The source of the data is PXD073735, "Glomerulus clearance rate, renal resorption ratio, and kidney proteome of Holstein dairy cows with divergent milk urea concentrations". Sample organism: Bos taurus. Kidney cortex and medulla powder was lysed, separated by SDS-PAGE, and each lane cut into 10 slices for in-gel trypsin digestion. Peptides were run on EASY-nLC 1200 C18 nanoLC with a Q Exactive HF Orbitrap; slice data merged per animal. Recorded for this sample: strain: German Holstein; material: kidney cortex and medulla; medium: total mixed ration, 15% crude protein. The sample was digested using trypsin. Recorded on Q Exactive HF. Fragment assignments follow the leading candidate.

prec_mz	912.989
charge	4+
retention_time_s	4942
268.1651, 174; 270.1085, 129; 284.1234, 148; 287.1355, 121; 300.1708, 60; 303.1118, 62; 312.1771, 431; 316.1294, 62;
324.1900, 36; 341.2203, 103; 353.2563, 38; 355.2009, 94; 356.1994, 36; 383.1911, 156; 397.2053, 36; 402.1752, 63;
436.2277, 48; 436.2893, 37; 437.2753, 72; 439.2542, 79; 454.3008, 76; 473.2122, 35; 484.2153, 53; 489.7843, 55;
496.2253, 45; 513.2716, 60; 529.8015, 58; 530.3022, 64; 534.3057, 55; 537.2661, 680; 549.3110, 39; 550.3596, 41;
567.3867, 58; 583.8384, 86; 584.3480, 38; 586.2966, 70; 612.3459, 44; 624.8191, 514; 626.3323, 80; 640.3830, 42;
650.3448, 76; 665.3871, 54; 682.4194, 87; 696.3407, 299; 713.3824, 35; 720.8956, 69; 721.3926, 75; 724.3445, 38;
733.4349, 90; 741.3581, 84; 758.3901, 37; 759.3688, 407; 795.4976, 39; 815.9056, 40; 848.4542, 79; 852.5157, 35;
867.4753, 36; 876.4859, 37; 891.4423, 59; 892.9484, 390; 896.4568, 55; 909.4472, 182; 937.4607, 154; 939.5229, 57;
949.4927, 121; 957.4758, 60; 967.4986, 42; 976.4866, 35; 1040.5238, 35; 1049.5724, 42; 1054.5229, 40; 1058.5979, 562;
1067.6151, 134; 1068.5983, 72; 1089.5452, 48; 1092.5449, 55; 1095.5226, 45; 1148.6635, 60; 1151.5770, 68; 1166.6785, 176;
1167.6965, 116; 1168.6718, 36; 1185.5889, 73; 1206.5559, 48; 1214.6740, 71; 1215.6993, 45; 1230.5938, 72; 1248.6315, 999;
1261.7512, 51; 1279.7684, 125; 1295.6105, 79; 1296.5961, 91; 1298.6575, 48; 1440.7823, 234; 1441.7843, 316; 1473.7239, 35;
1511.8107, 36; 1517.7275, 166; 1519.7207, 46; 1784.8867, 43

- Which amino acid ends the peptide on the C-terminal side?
  R = arginine.

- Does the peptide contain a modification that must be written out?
  No, none to report.

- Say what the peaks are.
  312.1771 [y2], 696.3407 [y6], 896.4568 [y8], 967.4986 [y9], 1054.5229 [y10], 1151.5770 [y11], 1248.6315 [y12], 624.8191 [y12(2+)], 1517.7275 [y15], 759.3688 [y15(2+)], 815.9056 [y16(2+)], 1784.8867 [y18], 892.9484 [y18(2+)], 949.4927 [y19(2+)], 1092.5449 [y22(2+)], 1185.5889 [y23(2+)], 341.2203 [b3], 454.3008 [b4], 567.3867 [b5], 682.4194 [b6], 795.4976 [b7], 852.5157 [b8], 1067.6151 [b11], 1166.6785 [b12], 1279.7684 [b13], 976.4866 [y20-NH3(2+)], 1040.5238 [y21-NH3(2+)], 324.1900 [b3-NH3], 436.2893 [b4-H2O], 437.2753 [b4-NH3], 550.3596 [b5-NH3], 665.3871 [b6-NH3], 1148.6635 [b12-H2O], 1261.7512 [b13-H2O], 268.1651 [LPG internal], 270.1085 [PGD internal], 287.1355 [SQA internal], 300.1708 [LW internal], 383.1911 [LPGD internal], 402.1752 [WSQ internal], 473.2122 [WSQA internal], 537.2661 [PGLPGD internal]

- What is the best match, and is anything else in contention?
  QVLLLDLGSGAVLWSQALPGLPGDPPSASLPTADHR [almost certain, 99%]
Probably co-isolated: QC[Propionamide]PIIDPAWEAPEGVPIDAIIFGGR/3 at m/z 912.47, with 303.1118 [b2], 436.2277 [y4], 549.3110 [y5], 626.3323 [b5], 733.4349 [y7], 741.3581 [b6], 909.4472 [b8], 1058.5979 [y10], 1095.5226 [b9], 1295.6105 [b11], 1440.7823 [y14], 1511.8107 [y15]